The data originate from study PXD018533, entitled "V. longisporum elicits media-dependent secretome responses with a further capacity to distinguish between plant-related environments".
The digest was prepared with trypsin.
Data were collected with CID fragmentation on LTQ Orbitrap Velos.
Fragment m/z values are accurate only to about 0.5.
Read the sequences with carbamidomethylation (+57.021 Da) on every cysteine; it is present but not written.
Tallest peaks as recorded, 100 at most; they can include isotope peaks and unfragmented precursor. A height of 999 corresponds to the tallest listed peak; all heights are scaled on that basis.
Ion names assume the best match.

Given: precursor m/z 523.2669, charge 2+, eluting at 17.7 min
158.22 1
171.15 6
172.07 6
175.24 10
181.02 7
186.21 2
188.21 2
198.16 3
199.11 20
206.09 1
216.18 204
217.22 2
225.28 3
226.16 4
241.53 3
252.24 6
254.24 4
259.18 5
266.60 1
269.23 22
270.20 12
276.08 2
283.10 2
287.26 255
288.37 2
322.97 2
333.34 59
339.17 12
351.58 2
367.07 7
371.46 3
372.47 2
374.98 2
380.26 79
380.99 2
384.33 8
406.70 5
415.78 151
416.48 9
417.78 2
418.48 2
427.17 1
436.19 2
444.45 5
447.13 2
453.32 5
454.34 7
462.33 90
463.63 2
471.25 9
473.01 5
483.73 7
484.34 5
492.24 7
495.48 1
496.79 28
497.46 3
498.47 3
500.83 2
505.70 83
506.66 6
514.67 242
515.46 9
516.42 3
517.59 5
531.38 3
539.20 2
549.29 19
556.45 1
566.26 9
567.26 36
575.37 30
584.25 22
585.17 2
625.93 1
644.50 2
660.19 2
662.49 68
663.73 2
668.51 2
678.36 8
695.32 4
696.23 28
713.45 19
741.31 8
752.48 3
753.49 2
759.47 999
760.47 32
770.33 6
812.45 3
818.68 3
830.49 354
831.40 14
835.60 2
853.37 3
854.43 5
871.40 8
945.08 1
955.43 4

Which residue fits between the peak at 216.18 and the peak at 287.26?
With a residue mass of 71.04, alanine (A) matches the gap of 71.08.

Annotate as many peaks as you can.
y3: 333.34
y4: 462.33
y5: 575.37
y6: 662.49
y7: 759.47
y7 2+: 380.26
y8: 830.49
y8 2+: 415.78
b2: 216.18
b3: 287.26
b6: 584.25
b2-NH3: 199.11
b3-H2O: 269.23
b6-NH3: 567.26
parent-H2O 2+: 514.67
b6 isotope: 585.17
y7 isotope: 760.47
y8 isotope: 831.40

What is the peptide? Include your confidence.
TNAPSIEGTR
Conf.: 99%
Not ruled out: -

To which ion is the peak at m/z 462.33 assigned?
The signal at m/z 462.33 is annotated y4: the last 4 residues (EGTR), charge 1+.

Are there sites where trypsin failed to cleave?
No missed sites.

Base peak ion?
m/z: 759.47 | Ion: y7 | Description: the last 7 residues (PSIEGTR), charge 1+

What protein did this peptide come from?
Endo-1,4-beta-xylanase (BN1708_003786, A0A0G4LQU7), residues 258 to 267; it is shared, with other genes numbering 2.